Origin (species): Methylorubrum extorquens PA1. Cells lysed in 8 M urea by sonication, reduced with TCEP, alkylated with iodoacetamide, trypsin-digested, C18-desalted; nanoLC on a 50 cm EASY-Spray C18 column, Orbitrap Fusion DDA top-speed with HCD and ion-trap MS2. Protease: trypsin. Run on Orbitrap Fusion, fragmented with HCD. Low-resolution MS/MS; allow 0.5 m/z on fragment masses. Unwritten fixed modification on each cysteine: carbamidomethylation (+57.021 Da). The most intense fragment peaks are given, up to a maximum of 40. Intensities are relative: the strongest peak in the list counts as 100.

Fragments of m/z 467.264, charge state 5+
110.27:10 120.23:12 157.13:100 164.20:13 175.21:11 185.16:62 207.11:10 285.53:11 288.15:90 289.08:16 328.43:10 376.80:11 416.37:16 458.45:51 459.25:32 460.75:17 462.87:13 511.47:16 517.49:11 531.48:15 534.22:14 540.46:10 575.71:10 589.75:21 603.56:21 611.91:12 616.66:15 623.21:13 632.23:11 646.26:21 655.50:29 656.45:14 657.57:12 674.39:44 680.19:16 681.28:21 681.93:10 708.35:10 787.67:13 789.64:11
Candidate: AIALVQQHLHEAPHIASIDLR
Estimated confidence: 99%
Modifications: none
Calculated mass: 2331.2811 Da
Measured neutral mass: 2331.284 Da
Explained peaks: 157.13 = a2 or y1-18, 288.15 = y2, 185.16 = b2, 674.39 = y6, 655.50 = y17(3+), 603.56 = y5, 511.47 = y9(2+), 680.19 = y12(2+), 787.67 = y7, 462.87 = y8(2+), 175.21 = y1, 110.27 = imm(H)